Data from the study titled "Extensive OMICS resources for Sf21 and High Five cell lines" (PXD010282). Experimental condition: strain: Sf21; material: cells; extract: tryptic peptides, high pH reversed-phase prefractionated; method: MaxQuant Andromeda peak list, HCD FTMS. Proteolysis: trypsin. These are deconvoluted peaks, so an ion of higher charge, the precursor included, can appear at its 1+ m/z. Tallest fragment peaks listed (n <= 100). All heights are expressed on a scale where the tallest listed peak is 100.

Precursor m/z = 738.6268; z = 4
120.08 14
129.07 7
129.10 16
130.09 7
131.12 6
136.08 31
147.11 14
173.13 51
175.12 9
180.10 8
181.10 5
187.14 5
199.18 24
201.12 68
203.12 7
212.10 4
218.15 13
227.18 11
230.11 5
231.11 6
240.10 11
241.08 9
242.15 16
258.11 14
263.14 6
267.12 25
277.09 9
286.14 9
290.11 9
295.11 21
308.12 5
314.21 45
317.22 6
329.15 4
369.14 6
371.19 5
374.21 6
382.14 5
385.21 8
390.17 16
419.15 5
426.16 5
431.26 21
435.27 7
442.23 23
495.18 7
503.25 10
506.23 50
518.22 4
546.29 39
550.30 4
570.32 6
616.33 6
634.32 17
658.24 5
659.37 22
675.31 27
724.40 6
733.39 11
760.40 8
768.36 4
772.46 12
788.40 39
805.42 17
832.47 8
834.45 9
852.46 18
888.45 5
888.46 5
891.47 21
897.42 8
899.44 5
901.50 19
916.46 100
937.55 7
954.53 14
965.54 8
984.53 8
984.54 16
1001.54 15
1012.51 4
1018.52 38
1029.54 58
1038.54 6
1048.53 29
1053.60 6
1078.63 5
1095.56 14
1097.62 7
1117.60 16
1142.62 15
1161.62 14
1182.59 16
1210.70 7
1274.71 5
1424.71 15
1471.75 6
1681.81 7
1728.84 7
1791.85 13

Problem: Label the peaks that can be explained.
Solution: 147.11 y1; 506.23 y4; 634.32 y5; 733.39 y6; 1018.52 y9; 1117.60 y10; 1424.71 y13; 1681.81 y15; 675.31 b5; 788.40 b6; 916.46 b7; 1029.54 b8; 1142.62 b9; 129.10 y1-H2O; 130.09 y1-NH3; 442.23 y4-CH4SO; 570.32 y5-CH4SO; 954.53 y9-CH4SO; 1053.60 y10-CH4SO; 1791.85 y16-H2O; 724.40 b6-CH4SO; 852.46 b7-CH4SO; 965.54 b8-CH4SO; 1012.51 b8-NH3; 760.40 a6; 888.46 a7; 1001.54 a8; 286.14 VGE internal; 290.11 GSY-H2O internal; 308.12 GSY internal; 371.19 ELQ internal; 385.21 VGEV internal; 136.08 imm(Y)

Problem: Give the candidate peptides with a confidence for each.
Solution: M(+15.99)LREELQLLQEQGSYVGEVVKPM(+15.99)DK (0.99)

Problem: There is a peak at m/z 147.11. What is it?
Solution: m/z 147.11 represents y1, namely the last residue (K), charge 1+.

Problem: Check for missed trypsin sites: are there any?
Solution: Yes; the enzyme missed 1, after R3.

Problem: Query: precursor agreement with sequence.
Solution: Expected m/z 738.6268; deviation 0.0 ppm.

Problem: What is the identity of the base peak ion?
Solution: m/z 916.46: b7, the first 7 residues (MLREELQ), charge 1+.